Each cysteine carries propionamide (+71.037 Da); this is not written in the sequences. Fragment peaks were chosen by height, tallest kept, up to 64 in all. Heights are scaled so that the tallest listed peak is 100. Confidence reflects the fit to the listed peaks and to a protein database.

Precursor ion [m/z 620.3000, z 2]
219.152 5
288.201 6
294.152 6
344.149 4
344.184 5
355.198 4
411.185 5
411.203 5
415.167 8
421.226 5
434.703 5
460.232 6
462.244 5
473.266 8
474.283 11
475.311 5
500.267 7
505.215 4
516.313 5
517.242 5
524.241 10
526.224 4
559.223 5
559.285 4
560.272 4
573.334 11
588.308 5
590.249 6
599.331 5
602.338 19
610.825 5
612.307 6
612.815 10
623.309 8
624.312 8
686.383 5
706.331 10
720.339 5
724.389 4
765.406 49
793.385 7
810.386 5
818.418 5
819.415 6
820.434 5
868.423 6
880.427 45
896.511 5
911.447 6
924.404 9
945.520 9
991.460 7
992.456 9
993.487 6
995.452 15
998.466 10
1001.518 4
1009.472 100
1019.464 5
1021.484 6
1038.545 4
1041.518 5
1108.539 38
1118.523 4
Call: MVEDYQWLR
Probability: 99%
Also possible: none in contention
Molecular formula: C56H82N14O16S | Intensity explained: 46% | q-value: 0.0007 | Protein: Protein-tyrosine kinase 2-beta (PTK2B, Q14289) | Position in protein: 815-823 | Specificity: one end was not made by the enzyme
Assignments:
| m/z | ion |
|---|---|
| 288.201 | y2+ |
| 474.283 | y3+ |
| 602.338 | y4+ |
| 765.406 | y5+ |
| 880.427 | y6+ |
| 1009.472 | y7+ |
| 1108.539 | y8+ |
| 991.460 | y7-H2O+ |
| 992.456 | y7-NH3+ |

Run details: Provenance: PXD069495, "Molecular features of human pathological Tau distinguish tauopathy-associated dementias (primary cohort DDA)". The sample derives from Homo sapiens. Conditions of this sample: material: cerebral cortex; clinical group: chronic traumatic encephalopathy; extract: sarkosyl-insoluble fraction. Proteins were proteolysed with trypsin. The experiment used timsTOF Pro as its mass spectrometer.